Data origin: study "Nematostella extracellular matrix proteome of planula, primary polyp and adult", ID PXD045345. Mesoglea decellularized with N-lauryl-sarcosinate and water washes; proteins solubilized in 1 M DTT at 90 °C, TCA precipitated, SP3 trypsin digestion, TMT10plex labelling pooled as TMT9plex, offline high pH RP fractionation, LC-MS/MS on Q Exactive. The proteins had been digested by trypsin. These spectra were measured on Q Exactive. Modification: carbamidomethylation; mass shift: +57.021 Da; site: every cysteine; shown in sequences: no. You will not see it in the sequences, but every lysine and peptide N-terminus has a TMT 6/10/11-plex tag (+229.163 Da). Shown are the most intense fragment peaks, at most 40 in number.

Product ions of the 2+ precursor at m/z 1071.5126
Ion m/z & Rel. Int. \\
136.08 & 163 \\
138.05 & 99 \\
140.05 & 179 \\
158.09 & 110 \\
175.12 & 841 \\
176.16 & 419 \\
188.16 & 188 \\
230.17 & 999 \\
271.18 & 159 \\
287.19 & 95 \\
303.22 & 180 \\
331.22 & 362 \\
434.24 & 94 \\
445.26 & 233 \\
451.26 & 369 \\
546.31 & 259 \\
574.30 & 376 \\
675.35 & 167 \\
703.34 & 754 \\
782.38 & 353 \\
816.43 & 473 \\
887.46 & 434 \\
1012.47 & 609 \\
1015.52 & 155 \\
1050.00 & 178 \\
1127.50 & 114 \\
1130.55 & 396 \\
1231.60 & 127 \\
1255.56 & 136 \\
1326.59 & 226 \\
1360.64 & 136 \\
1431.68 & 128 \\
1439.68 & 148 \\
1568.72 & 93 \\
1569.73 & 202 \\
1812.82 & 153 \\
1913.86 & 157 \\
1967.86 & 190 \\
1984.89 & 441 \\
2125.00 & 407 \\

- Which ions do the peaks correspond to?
  y1 +R (175.12), y3 +YL (451.26), y6 +AME (782.38), y8 +TE (1012.47), y9 +D (1127.50), y10 +Q (1255.56), y11 +A (1326.59), y12 +L (1439.68), y13 +E (1568.72), b1 +T (331.22), b2 +N (445.26), b3 +E (574.30), b4 +E (703.34), b5 +L (816.43), b6 +A (887.46), b7 +Q (1015.52), b8 +D (1130.55), b9 +T (1231.60), b10 +E (1360.64), b11 +A (1431.68), y1-NH3 (158.09), y2-NH3 (271.18), y3-NH3 (434.24), a1 (303.22), a3 (546.31), a4 (675.35), imm(Y) (136.08), cleaved tag (230.17)

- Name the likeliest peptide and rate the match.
  TNEELAQDTEAMEYLR
Confidence: 99%
Runners-up: none found

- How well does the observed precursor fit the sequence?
  The theoretical m/z is 1071.5148, which gives an error of -2.0 ppm.

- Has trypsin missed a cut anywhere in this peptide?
  Missed sites: 0.

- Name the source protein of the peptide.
  Uncharacterized protein (NEMVEDRAFT_v1g70038, A7S7J2), residues 554 to 569; it is shared, with other genes numbering 1.

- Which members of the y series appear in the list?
  y1, y3, y6, y8, y9, y10, y11, y12 and y13.